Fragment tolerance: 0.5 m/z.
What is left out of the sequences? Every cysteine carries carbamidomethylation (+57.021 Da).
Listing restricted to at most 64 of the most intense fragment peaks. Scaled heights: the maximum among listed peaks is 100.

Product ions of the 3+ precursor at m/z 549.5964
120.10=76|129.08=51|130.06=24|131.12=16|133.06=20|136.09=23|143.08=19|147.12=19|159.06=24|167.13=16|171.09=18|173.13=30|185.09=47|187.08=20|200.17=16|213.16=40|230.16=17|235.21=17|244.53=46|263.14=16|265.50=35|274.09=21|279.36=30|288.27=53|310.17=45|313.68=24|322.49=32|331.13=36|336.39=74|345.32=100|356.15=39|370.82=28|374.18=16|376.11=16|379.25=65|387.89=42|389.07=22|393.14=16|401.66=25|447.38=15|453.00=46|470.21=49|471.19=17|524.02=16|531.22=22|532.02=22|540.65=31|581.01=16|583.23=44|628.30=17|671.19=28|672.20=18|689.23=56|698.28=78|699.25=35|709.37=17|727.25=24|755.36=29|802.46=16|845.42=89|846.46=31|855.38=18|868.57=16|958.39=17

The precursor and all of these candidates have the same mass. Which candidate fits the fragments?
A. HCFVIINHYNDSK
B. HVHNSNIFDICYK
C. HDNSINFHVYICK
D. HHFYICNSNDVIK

B. The counts of b and y ions that match are 3 for A, 16 for B, 6 for C and 4 for D.

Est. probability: 99%
Identified fragments: y1 at 147.12 | y2 at 310.17 | y3 at 470.21 | y4 at 583.23 | y5 at 698.28 | y6 at 845.42 | y7 at 958.39 | y12(2+) at 755.36 | b3 at 374.18 | b4(2+) at 244.53 | b5(2+) at 288.27 | b6 at 689.23 | b6(2+) at 345.32 | b7 at 802.46 | b7(2+) at 401.66 | y1-18 at 129.08 | y10-18(2+) at 628.30 | immonium F at 120.10 | immonium Y at 136.09 | y5 13C at 699.25 | y6 13C at 846.46